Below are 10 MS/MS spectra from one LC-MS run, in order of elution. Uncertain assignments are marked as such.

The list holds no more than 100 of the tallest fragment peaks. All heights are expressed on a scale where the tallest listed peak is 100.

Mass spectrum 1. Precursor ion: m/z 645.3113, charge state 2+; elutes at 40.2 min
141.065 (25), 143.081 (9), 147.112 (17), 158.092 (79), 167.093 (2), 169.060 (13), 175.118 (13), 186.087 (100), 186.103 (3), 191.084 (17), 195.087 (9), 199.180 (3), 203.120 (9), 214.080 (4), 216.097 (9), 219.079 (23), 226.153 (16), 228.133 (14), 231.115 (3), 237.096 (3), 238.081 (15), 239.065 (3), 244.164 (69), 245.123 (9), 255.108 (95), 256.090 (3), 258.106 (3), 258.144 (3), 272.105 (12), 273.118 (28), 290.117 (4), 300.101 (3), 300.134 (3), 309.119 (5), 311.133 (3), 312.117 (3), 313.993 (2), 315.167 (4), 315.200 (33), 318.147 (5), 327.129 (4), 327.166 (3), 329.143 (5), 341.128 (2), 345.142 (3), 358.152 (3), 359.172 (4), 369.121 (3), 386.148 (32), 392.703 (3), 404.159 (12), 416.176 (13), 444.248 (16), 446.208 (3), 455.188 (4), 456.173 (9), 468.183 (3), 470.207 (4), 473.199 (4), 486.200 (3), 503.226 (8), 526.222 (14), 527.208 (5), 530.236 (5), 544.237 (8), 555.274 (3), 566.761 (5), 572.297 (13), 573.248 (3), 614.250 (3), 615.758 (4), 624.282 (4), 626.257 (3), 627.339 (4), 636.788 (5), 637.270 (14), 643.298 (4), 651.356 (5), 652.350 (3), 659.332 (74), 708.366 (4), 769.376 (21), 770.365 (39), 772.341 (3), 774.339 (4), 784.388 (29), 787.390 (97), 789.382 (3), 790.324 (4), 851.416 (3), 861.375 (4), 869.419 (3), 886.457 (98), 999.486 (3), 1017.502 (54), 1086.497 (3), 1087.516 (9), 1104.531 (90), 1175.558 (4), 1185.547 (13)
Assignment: NASMVQSQEAPK
Match confidence: secure, 99%
Precursor error: -0.1 ppm; Cleavages seen: 11 of 11; Protein: Ribosome-binding protein 1 (Rrbp1, F1M853); Location: 661-672; Order taken from the database: none
Ions assigned: y(1) 147.11 | a(2) 158.09 | b(2)-17 169.06 | b(2) 186.09 | SM-28 internal 191.08 | MV-28 internal 203.12 | QS internal 216.10 | SM internal 219.08 | y(2)-18 226.15 | VQ internal 228.13 | MV internal 231.12 | y(2) 244.16 | a(3) 245.12 | b(3)-18 255.11 | b(3)-17 256.09 | QE internal 258.11 | ASM-18 internal 272.11 | b(3) 273.12 | ASM internal 290.12 | SMV-18 internal 300.13 | QEA-18 internal 311.13 | VQS internal 315.17 | y(3) 315.20 | SMV internal 318.15 | QEA internal 329.14 | MVQ internal 359.17 | b(4)-18 386.15 | b(4) 404.16 | SQEA internal 416.18 | y(4) 444.25 | SMVQ internal 446.21 | QSQE internal 473.20 | b(5)-17 486.20 | b(5) 503.23 | y(5)-17 555.27 | y(5) 572.30 | y(6) 659.33 | y(7)-18 769.38 | y(7)-17 770.37 | y(7) 787.39 | y(8) 886.46 | y(9)-18 999.49 | y(9) 1017.50 | y(10) 1104.53 | y(11) 1175.56

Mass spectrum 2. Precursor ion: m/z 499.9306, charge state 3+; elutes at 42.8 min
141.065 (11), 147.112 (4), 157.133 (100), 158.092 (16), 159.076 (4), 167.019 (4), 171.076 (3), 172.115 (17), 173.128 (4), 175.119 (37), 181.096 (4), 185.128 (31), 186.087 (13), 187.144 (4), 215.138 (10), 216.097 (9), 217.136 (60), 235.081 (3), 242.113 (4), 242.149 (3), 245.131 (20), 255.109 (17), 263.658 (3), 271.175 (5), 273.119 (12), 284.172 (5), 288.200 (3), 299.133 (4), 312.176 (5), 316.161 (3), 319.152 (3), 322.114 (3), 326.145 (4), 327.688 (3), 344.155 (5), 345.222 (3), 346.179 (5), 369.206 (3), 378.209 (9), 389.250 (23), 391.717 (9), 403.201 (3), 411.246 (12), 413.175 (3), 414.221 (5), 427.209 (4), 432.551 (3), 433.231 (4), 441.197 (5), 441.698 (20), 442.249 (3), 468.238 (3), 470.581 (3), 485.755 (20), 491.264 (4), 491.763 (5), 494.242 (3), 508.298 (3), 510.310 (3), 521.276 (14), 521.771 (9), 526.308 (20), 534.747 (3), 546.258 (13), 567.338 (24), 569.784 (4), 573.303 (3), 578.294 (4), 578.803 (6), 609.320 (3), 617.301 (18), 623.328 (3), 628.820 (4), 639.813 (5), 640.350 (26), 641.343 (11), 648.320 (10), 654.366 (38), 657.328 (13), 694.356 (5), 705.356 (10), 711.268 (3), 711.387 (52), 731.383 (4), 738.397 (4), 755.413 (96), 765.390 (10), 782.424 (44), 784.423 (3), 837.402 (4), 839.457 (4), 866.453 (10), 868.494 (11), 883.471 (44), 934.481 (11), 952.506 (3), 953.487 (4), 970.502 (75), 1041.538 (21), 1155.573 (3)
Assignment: ALGTNASTAANHTLR
Match confidence: secure, 99%
Precursor error: +0.3 ppm; Cleavages seen: 13 of 14; Protein: E3 SUMO-protein ligase RanBP2 (Ranbp2, A0A8I5YC36); Location: 1301-1315; Order taken from the database: A1-L2
Ions assigned: GT-18 internal 141.07 | a(2) 157.13 | y(1)-17 158.09 | GT internal 159.08 | y(1) 175.12 | b(2) 185.13 | NA internal 186.09 | TL-28 internal 187.14 | TL internal 215.14 | TN internal 216.10 | b(3) 242.15 | GTN-18 internal 255.11 | y(4)^2 263.66 | y(2)-17 271.18 | GTN internal 273.12 | y(2) 288.20 | GTNA internal 344.16 | y(3) 389.25 | y(7)^2 391.72 | y(8)-18^2 433.23 | y(9)^2 485.76 | y(4)-18 508.30 | y(10)^2 521.28 | y(4) 526.31 | b(12)-18^2 546.26 | y(11)-17^2 569.78 | y(11)^2 578.29 | y(5)-17 623.33 | y(12)^2 628.82 | y(5) 640.35 | y(13)-18^2 648.32 | y(13)^2 657.33 | y(6)-17 694.36 | y(14)-17^2 705.36 | y(6) 711.39 | y(7) 782.42 | y(8)-17 866.45 | y(8) 883.47 | y(9) 970.50 | y(10) 1041.54 | y(11) 1155.57

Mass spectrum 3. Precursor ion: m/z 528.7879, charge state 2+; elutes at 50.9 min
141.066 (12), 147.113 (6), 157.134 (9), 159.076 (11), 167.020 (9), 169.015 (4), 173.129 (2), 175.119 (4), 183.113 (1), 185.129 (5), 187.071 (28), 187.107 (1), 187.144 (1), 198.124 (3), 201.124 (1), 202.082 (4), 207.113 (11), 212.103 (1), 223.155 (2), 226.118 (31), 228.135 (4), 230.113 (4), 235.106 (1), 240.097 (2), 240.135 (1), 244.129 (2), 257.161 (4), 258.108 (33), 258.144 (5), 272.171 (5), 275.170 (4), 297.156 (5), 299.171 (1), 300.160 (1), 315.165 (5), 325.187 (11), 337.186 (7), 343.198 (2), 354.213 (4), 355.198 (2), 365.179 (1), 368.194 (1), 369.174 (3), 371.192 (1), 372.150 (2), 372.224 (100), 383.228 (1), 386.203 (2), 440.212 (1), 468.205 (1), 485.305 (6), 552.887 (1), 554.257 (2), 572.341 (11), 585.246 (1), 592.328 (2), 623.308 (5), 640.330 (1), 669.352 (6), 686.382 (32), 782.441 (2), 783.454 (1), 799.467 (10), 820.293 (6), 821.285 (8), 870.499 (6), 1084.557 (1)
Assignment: ADALNSIPQK
Match confidence: secure, 99%
Precursor error: +0.1 ppm; Cleavages seen: 8 of 9; Protein: Zinc finger CCCH-type antiviral protein 1 (Zc3hav1, F7F0B1); Location: 784-793; Order taken from the database: A1-D2
Ions assigned: y(1) 147.11 | AL-28 internal 157.13 | a(2) 159.08 | SI-28 internal 173.13 | SI-18 internal 183.11 | AL internal 185.13 | b(2) 187.07 | PQ-28 internal 198.12 | SI internal 201.12 | NS internal 202.08 | PQ internal 226.12 | LN internal 228.14 | a(3) 230.11 | b(3)-18 240.10 | y(2)-18 257.16 | b(3) 258.11 | y(2)-17 258.14 | y(2) 275.17 | LNS-18 internal 297.16 | ALN internal 299.17 | LNS internal 315.17 | a(4) 343.20 | y(3)-18 354.21 | y(3)-17 355.20 | b(4) 371.19 | y(3) 372.22 | ALNS internal 386.20 | b(5)-17 468.21 | y(4) 485.31 | b(6)-18 554.26 | y(5) 572.34 | y(6)-17 669.35 | y(6) 686.38 | y(7)-17 782.44 | y(7) 799.47 | y(8) 870.50

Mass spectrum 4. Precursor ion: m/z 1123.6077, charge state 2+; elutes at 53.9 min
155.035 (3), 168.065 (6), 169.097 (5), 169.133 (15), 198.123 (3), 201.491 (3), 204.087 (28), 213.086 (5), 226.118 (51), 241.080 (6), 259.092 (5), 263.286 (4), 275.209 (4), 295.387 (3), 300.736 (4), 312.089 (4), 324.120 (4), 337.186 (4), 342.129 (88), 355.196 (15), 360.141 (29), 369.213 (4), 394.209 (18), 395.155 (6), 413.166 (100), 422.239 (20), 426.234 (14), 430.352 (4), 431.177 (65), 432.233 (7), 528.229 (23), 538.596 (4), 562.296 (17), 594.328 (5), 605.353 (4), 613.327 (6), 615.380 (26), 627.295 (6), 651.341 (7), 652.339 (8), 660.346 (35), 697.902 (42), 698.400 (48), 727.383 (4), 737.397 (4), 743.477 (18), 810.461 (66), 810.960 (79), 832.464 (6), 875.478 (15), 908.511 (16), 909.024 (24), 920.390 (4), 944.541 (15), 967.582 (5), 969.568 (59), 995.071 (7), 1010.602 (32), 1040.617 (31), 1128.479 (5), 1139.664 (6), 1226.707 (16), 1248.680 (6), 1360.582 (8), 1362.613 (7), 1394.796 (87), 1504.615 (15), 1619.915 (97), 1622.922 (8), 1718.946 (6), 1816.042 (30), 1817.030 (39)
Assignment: (+42.01)-SETAPVPQPASVAPEKPAATKK
Match confidence: secure, 99%
Precursor error: +2.4 ppm; Cleavages seen: 13 of 21; Protein: Histone H1.1 (H1-1, D4A3K5); Location: 2-23; Order taken from the database: S1-E2, P7-Q8, P9-A10, P14-E15, P17-T20
Ions assigned: AP internal 169.10 | PQ-28 internal 198.12 | PQ internal 226.12 | b(2)-18 241.08 | b(2) 259.09 | y(2) 275.21 | PEK-18 internal 337.19 | b(3)-18 342.13 | PEK internal 355.20 | b(3) 360.14 | TAPV internal 369.21 | PQPA internal 394.21 | b(4)-18 413.17 | PVPQ internal 422.24 | APEK internal 426.23 | b(4) 431.18 | b(5) 528.23 | y(12)-17^2 605.35 | y(6) 615.38 | b(6) 627.30 | y(14)^2 697.90 | y(14)^2+i 698.40 | y(7) 743.48 | y(16)^2 810.46 | y(16)^2+i 810.96 | y(18)^2 908.51 | y(9) 969.57 | y(10) 1040.62 | y(11) 1139.66 | y(12) 1226.71 | y(14) 1394.80 | y(16) 1619.92 | y(17) 1718.95 | y(18) 1816.04 | y(18)+i 1817.03

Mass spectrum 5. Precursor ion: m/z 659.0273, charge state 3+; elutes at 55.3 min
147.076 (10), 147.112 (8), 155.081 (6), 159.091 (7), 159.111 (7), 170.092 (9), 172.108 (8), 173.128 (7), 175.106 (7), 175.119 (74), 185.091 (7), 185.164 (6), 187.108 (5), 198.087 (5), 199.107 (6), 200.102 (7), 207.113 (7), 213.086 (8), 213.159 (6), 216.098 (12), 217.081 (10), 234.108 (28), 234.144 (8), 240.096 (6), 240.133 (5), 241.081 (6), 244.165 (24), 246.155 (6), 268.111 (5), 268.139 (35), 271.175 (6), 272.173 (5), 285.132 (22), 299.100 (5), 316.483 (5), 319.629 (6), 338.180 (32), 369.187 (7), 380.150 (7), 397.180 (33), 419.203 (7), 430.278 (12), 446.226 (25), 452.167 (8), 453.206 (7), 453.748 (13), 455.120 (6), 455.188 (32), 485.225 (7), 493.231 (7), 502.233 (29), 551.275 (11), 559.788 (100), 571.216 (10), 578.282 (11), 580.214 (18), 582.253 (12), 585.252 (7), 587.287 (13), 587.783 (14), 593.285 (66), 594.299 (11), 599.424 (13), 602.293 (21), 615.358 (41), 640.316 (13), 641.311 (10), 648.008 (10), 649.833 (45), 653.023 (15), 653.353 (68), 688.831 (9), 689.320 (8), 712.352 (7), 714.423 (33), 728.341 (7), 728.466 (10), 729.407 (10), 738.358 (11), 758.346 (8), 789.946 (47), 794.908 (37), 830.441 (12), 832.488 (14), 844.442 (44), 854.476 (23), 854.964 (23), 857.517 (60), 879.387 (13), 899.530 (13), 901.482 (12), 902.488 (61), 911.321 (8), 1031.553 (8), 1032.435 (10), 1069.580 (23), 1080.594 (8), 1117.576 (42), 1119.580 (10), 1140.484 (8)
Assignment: (-17.03)-QREPQKRPDEEVLVLR
Match confidence: secure, 99%
Precursor error: -2.3 ppm; Cleavages seen: 10 of 15; Order taken from the database: Q1-R2, P4-R7, P8-D9
Ions assigned: y(1) 175.12 | b(2) 268.14 | y(2)-17 271.18 | a(3) 369.19 | b(3) 397.18 | b(7)^2 453.75 | b(9)-17^2 551.28 | b(9)^2 559.79 | y(5) 599.42 | parent-18^3 653.02 | parent-17^3 653.35 | b(11)^2 688.83 | y(6) 728.47 | b(12)^2 738.36 | y(13)^2 789.95 | b(13)^2 794.91 | b(14)^2 844.44 | y(14)^2 854.48 | y(7) 857.52 | y(9) 1069.58

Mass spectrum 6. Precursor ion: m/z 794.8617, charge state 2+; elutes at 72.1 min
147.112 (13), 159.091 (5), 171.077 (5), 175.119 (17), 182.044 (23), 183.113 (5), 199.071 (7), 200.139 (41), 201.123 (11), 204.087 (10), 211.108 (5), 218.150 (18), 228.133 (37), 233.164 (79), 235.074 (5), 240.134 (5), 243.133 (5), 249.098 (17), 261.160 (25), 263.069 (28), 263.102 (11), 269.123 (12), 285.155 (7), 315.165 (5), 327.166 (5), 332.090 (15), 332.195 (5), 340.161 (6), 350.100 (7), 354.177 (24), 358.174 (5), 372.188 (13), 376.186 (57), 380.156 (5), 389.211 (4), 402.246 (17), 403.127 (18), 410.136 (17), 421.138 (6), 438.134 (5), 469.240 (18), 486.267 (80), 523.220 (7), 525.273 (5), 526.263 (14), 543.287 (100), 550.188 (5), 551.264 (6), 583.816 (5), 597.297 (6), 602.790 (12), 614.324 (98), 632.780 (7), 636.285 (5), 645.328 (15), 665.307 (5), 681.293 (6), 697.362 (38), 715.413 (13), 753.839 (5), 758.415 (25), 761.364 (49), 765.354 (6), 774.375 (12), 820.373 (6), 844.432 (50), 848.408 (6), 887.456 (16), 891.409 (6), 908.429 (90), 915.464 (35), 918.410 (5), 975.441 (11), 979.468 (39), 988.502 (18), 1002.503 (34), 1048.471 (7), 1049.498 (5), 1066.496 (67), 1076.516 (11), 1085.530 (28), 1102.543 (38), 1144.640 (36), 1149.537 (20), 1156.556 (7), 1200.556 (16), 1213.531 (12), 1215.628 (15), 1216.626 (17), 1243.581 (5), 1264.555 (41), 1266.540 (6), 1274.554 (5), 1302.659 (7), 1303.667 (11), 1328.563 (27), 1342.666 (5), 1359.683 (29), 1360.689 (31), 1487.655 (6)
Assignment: LFDM(+15.99)SAFM(+15.99)AGPGNAK
Match confidence: secure, 99%
Precursor error: +1.7 ppm; Cleavages seen: 13 of 14; Order taken from the database: L1-F2
Ions assigned: y(1) 147.11 | y(2)-18 200.14 | y(2)-17 201.12 | y(2) 218.15 | a(2) 233.16 | M(+15.99)S internal 235.07 | b(2) 261.16 | DM(+15.99) internal 263.07 | FD internal 263.10 | PGN internal 269.12 | y(3)-17 315.17 | DM(+15.99)S-18 internal 332.09 | y(3) 332.20 | PGNA internal 340.16 | DM(+15.99)S internal 350.10 | b(3)-18 358.17 | y(4)-17 372.19 | b(3) 376.19 | y(4) 389.21 | FDM(+15.99) internal 410.14 | DM(+15.99)SA internal 421.14 | y(5)-17 469.24 | y(5) 486.27 | b(4) 523.22 | y(6)-17 526.26 | y(6) 543.29 | y(7)-17 597.30 | y(7) 614.32 | b(6) 681.29 | y(8)-64 697.36 | y(8) 761.36 | y(9)-64 844.43 | y(9)-17 891.41 | y(9) 908.43 | y(10)-64 915.46 | y(10) 979.47 | y(11)-64 1002.50 | y(11)-18 1048.47 | y(11) 1066.50 | y(12)-64 1149.54 | y(12) 1213.53 | y(13)-64 1264.56 | y(13) 1328.56

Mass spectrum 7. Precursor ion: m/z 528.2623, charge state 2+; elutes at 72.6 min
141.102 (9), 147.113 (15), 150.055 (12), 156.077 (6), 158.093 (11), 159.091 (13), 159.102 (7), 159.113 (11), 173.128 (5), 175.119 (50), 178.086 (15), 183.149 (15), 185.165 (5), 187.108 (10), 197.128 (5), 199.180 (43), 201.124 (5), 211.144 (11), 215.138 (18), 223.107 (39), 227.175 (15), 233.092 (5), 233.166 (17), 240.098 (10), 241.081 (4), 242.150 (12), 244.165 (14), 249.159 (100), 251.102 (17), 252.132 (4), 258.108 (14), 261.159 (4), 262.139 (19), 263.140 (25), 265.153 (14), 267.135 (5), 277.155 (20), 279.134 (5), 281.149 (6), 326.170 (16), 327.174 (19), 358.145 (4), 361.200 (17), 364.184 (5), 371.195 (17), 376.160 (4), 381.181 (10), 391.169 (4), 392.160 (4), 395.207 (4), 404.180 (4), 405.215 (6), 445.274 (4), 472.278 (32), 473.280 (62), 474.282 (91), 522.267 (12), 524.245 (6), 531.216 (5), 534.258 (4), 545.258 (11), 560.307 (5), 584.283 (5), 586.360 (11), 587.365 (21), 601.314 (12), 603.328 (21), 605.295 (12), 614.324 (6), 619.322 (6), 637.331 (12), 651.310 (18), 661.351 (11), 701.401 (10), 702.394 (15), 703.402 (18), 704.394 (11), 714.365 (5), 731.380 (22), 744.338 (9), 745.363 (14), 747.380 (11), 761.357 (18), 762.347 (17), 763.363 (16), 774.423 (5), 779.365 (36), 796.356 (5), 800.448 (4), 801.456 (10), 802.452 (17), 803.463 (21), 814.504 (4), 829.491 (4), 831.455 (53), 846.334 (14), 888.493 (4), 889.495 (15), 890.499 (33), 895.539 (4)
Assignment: LQYEMPFK
Match confidence: uncertain, 45%
Ions assigned: y(1) 147.11 | b(2) 242.15 | y(2)-17 277.16 | b(3) 405.22 | y(4) 522.27 | b(4) 534.26 | y(5) 651.31 | b(6)-18 744.34 | b(6) 762.35 | y(6)-18 796.36

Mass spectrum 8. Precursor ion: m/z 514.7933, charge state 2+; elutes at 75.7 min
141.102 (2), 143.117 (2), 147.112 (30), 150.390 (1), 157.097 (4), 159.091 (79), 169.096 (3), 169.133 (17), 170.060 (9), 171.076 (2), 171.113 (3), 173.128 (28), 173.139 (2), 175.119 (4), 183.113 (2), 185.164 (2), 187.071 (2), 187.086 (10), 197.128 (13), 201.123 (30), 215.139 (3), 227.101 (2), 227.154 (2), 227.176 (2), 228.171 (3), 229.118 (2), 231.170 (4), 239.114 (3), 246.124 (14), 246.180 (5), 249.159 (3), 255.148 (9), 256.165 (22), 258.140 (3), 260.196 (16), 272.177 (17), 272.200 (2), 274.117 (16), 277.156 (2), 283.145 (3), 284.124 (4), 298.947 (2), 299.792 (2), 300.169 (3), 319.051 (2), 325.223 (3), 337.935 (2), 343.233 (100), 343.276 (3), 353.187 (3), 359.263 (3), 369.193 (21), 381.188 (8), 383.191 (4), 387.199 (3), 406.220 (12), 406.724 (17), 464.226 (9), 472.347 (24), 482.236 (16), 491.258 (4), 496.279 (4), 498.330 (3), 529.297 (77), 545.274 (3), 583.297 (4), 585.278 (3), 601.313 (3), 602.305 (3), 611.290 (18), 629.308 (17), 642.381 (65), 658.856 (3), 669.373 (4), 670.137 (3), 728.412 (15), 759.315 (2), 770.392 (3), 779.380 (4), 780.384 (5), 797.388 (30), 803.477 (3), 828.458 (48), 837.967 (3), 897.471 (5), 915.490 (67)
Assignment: ISWLGEPVK
Match confidence: secure, 99%
Precursor error: +1.8 ppm; Cleavages seen: 7 of 8; Protein: DNA (cytosine-5)-methyltransferase 1 (Dnmt1, Q9Z330); Location: 735-743; Order taken from the database: G5-E6
Ions assigned: LG-28 internal 143.12 | y(1) 147.11 | immonium W 159.09 | PV-28 internal 169.13 | LG internal 171.11 | a(2) 173.13 | b(2)-18 183.11 | GE internal 187.07 | PV internal 197.13 | b(2) 201.12 | EP internal 227.10 | y(2)-18 228.17 | SW-28 internal 246.12 | y(2) 246.18 | WL-28 internal 272.18 | SW internal 274.12 | GEP internal 284.12 | WL internal 300.17 | y(3)-18 325.22 | y(3) 343.23 | b(3)-18 369.19 | GEPV internal 383.19 | b(3) 387.20 | y(7)-17^2 406.22 | y(5) 529.30 | y(6) 642.38 | y(7) 828.46 | y(8) 915.49

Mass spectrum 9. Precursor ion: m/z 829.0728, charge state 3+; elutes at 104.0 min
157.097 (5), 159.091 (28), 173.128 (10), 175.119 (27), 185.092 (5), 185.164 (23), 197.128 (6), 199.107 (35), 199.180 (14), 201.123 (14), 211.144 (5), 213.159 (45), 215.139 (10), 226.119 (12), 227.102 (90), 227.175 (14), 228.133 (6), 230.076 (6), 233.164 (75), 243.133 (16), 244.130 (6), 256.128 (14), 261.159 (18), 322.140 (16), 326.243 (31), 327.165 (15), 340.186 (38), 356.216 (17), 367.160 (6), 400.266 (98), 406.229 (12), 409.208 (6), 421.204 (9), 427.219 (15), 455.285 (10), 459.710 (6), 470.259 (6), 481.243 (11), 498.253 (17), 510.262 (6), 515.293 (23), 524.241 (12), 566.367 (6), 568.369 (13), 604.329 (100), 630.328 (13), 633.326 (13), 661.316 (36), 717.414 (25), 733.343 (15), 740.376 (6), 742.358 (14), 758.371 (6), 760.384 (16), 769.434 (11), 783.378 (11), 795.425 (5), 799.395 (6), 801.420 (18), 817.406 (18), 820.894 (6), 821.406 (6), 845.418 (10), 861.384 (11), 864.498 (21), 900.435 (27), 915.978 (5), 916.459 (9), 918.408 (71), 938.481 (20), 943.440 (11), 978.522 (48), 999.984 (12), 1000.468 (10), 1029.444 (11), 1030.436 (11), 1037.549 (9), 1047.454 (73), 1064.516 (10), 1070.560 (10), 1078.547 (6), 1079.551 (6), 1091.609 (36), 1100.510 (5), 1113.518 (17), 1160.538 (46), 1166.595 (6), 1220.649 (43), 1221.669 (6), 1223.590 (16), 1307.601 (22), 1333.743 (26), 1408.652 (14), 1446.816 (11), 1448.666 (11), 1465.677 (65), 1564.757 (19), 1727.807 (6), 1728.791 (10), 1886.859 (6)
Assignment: FIPEISAYVGTFLEGCQDDPKR
Match confidence: secure, 99%
Precursor error: -1.2 ppm; Cleavages seen: 17 of 21; Protein: Myb-binding protein 1A (Mybbp1a, O35821); Location: 346-367; Order taken from the database: F1-I2, S6-Y8, P20-K21
Ions assigned: y(1) 175.12 | a(2) 233.16 | b(2) 261.16 | SAY internal 322.14 | IPE internal 340.19 | y(3) 400.27 | PEIS internal 427.22 | y(8)^2 459.71 | PEISA internal 498.25 | y(4) 515.29 | y(5) 630.33 | PEISAY internal 661.32 | y(13)^2 733.34 | y(6)-18 740.38 | y(20)^3 742.36 | y(6) 758.37 | y(7) 861.38 | y(8) 918.41 | y(17)^2 943.44 | y(18)^2 999.98 | y(9)-18 1029.44 | y(9)-17 1030.44 | y(9) 1047.45 | y(19)^2 1064.52 | y(10) 1160.54 | y(11) 1307.60 | y(12) 1408.65 | y(13) 1465.68 | y(14) 1564.76
Another precursor seems to contribute: LVLLELNFLPTTGTK/2 at m/z 829.99, with b(2) 213.16 | b(3) 326.24 | y(4) 406.23 | b(5) 568.37 | y(6) 604.33 | y(7) 717.41 | y(9) 978.52 | y(10) 1091.61 | y(11) 1220.65 | y(12) 1333.74 | y(13) 1446.82

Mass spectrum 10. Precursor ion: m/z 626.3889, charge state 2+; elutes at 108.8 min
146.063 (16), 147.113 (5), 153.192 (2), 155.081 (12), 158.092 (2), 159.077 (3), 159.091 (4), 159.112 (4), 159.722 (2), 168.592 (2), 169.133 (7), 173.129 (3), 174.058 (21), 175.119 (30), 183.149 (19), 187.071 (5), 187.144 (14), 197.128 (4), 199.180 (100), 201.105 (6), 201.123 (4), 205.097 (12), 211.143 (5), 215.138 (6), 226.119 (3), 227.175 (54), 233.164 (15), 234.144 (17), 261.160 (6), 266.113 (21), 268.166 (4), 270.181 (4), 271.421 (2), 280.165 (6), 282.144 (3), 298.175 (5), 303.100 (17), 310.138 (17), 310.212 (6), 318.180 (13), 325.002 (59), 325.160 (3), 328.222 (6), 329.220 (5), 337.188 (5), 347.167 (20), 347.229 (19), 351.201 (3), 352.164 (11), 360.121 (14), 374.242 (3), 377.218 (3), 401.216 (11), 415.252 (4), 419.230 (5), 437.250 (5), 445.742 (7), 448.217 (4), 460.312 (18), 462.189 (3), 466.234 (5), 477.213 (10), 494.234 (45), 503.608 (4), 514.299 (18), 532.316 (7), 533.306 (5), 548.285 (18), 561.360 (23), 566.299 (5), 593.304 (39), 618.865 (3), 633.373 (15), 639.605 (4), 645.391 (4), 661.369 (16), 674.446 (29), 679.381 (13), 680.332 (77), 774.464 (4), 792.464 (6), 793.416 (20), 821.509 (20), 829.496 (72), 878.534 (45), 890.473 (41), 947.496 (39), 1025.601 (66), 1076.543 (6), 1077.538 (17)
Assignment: LLFGFLTLISK
Match confidence: secure, 99%
Precursor error: -0.5 ppm; Cleavages seen: 9 of 10; Protein: UTP20 small subunit processome component (Utp20, F1LXT3); Location: 2441-2451; Order taken from the database: none
Ions assigned: y(1) 147.11 | a(2) 199.18 | b(2) 227.18 | y(2) 234.14 | LTL-18 internal 310.21 | LFG internal 318.18 | LTL internal 328.22 | y(3)-18 329.22 | y(3) 347.23 | FGF internal 352.16 | b(3) 374.24 | TLIS internal 415.25 | GFLT internal 419.23 | y(4) 460.31 | y(5) 561.36 | y(6) 674.45 | b(7) 792.46 | y(7) 821.51 | y(8) 878.53 | y(9) 1025.60

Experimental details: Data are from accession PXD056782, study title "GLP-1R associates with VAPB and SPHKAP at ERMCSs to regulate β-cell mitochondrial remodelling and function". The analysed material came from Rattus norvegicus. The sample was digested using trypsin. Which instrument and fragmentation? Q Exactive and HCD.